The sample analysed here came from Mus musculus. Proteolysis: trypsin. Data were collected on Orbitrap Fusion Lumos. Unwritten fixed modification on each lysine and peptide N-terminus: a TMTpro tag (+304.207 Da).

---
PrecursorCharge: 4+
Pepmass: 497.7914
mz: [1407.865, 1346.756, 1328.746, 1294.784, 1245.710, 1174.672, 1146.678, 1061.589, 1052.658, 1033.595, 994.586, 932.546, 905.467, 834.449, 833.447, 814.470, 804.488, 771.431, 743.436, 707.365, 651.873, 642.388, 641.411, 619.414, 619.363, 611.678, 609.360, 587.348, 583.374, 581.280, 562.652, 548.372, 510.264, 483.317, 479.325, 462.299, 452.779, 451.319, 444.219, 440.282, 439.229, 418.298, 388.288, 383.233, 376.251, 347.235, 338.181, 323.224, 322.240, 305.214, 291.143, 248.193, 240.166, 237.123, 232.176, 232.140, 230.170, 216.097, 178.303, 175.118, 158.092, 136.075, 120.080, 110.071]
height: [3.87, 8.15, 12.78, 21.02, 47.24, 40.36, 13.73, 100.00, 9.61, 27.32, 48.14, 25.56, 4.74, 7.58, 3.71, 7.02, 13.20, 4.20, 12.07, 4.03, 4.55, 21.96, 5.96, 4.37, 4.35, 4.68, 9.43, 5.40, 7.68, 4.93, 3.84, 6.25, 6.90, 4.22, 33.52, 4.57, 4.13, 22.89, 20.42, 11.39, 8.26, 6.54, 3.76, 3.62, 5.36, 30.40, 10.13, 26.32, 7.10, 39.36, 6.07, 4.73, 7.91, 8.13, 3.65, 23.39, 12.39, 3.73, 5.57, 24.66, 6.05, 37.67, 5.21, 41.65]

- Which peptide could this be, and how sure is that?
  DKLSIELHPDGR
Certainty: confident

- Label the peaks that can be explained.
  y1 175.118
y2 232.140
y4 444.219
y5 581.280
y5^2 291.143
b3^2 483.317
b4 1052.658
b5^2 583.374
b6 1294.784
b7 1407.865
y1-NH3 158.092
H immonium 110.071
tag ion 305.214

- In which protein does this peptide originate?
  Transcription initiation factor TFIID subunit 7 (Taf7, Q9R1C0), residues 41 to 52.

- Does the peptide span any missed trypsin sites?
  The missed-cleavage count is 1, with no cut after K2.